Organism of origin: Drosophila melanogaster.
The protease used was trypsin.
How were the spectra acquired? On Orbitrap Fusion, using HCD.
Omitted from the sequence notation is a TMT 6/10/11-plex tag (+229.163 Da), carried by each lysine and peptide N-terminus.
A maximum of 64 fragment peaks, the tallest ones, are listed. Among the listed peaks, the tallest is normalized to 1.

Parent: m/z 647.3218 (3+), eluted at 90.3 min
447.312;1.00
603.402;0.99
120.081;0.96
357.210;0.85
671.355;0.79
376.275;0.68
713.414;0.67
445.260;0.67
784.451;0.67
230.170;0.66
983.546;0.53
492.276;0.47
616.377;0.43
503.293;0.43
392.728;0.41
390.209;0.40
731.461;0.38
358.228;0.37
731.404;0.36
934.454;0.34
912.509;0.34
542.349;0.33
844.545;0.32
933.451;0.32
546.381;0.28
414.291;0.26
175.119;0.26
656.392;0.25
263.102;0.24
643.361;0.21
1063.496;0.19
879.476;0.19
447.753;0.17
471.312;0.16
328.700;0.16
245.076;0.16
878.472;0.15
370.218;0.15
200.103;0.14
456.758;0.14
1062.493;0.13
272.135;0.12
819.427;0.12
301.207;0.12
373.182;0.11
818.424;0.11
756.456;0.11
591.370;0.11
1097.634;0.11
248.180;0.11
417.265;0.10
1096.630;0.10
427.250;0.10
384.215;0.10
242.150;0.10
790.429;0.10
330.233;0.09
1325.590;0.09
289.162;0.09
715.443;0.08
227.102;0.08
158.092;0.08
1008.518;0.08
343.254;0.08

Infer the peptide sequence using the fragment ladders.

Precursor m/z 647.3218, charge 3+, neutral mass 1938.944 Da.

y series, reading in from the C-terminus, initial value water plus a proton (19.018):
y1 175.119: +156.101 = R
y2 289.162: +114.043 = N
y3 390.209: +101.047 = T
y4 503.293: +113.084 = L/I
y5 616.377: +113.084 = L/I
y6 731.404: +115.027 = D
y7 878.472: +147.068 = F
Step from the last y ion to MH+: 1061.48 = a stretch that the mass alone does not identify

From the N-terminus, the b series, with one proton (1.007) as its origin:
b1 358.228: +357.221 = Q with the terminal +229.16
b2 445.260: +87.032 = S
b4 671.355: +226.095 = possibly E + P
b5 818.424: +147.069 = F
b6 933.451: +115.027 = D
b7 1062.493: +129.042 = E

So far the sequence reads QS{226.095}FDEFDLLTNR, with masses in place of the unread parts. L is written for L/I.

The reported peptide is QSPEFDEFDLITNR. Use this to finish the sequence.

226.095: PE, 226.095 by calculation
Peptide mass: 1938.953 Da (calculated).

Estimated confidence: very high
Ion assignments: 120.081 immonium F, 671.355 b4, 445.260 b2, 230.170 whole tag, 616.377 y5, 503.293 y4, 390.209 y3, 358.228 b1, 731.404 y6, 934.454 b6 13C, 933.451 b6, 175.119 y1, 643.361 a4, 878.472 y7, 1062.493 b7, 272.135 y2-NH3, 819.427 b5 13C, 373.182 y3-NH3, 818.424 b5, 417.265 a2, 427.250 b2-H2O, 790.429 a5, 330.233 a1, 289.162 y2, 158.092 y1-NH3
Likely co-fragmented peptide: AIGANGAQAILQGVAK (3+), giving 376.275 y1, 414.291 b2, 447.312 y2, 471.312 b3, 542.349 b4, 546.381 y3, 603.402 y4, 656.392 b5, 713.414 b6, 731.461 y5, 784.451 b7, 844.545 y6, 912.509 b8, 983.546 b9, 1096.630 b10